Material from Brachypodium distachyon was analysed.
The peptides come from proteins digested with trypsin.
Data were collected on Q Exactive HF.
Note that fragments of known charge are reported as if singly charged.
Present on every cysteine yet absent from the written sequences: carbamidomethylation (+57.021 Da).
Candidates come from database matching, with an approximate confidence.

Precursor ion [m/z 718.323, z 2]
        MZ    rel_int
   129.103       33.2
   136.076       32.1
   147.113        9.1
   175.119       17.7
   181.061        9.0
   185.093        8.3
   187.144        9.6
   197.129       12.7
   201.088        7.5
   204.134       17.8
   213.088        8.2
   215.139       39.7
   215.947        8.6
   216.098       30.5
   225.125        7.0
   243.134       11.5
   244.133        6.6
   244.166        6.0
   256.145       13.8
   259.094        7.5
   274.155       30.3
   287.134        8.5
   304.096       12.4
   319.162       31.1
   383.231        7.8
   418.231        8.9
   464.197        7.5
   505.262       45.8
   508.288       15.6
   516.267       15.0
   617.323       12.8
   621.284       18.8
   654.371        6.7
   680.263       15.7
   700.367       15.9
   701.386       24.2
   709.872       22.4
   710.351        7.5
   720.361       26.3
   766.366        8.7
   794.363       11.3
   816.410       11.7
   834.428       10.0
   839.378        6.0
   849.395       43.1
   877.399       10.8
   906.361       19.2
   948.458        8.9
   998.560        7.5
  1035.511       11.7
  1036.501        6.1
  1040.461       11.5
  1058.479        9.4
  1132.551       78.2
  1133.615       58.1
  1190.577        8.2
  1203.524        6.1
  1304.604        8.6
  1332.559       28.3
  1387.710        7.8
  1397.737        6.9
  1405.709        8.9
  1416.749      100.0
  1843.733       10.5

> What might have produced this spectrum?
{"MGDPSVEVTEESR": "very strong"}

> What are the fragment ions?
1132.551 y10+; 849.395 y7+; 720.361 y6+; 621.284 y5+; 175.119 y1+; 304.096 b3+; 1035.511 y9+; 948.458 y8+; 1304.604 y12+